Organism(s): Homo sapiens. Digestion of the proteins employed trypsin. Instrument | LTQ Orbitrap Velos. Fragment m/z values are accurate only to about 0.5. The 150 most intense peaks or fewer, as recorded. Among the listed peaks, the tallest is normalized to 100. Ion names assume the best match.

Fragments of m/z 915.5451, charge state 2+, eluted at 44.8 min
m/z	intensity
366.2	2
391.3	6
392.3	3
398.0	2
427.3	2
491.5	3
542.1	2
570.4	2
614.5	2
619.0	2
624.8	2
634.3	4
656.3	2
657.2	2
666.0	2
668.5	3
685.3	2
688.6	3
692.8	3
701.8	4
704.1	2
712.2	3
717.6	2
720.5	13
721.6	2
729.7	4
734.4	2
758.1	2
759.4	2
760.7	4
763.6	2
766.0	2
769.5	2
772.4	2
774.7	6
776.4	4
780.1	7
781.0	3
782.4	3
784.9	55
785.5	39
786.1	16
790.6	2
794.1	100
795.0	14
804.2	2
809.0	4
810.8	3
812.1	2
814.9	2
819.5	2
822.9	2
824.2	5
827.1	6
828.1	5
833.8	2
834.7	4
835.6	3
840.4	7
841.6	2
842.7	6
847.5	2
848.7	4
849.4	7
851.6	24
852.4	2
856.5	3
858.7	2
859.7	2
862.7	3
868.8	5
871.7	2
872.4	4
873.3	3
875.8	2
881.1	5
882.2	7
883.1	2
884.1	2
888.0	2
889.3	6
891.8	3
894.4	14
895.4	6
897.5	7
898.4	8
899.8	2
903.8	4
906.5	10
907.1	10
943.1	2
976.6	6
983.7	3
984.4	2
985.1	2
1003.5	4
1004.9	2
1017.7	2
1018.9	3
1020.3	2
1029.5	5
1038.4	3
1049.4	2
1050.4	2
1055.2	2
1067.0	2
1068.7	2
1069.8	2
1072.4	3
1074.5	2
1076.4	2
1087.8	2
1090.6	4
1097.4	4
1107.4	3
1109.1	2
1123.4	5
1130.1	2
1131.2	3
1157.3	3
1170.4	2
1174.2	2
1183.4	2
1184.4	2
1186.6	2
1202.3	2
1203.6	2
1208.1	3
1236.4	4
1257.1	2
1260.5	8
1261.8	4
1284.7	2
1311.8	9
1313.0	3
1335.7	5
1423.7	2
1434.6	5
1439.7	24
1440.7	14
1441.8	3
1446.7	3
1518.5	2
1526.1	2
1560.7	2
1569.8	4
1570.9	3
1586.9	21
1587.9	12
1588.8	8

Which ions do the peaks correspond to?
391.3	y3 +FPK
847.5	y7
1003.5	y8 +R
1074.5	y9 +A
1446.7	y12 +WSV
570.4	b5
657.2	b6 +S
1311.8	b12
1439.7	b13 +K
720.5	b13++
1586.9	b14 +F
794.1	b14++
366.2	b4-H2O
1569.8	b14-NH3
784.9	b14-H2O++
906.5	precursor-H2O++
1313.0	b12 isotope
1440.7	b13 isotope
1570.9	b14-NH3 isotope
1587.9	b14 isotope

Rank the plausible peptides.
ALKAWSVARLSQKFPK - confident, 99%